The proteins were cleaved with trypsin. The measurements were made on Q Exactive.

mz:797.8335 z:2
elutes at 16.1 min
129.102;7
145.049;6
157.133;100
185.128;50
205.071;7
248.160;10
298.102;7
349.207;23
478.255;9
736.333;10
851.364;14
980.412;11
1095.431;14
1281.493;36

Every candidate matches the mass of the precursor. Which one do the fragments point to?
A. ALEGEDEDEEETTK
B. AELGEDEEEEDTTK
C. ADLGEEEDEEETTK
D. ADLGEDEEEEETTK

A - ALEGEDEDEEETTK.

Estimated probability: 99%
Assignments:
248.160 y2 +TK
349.207 y3 +T
478.255 y4 +E
736.333 y6 +EE
851.364 y7 +D
980.412 y8 +E
1095.431 y9 +D
1281.493 y11 +GE
185.128 b2 +AL
129.102 y1-H2O
157.133 a2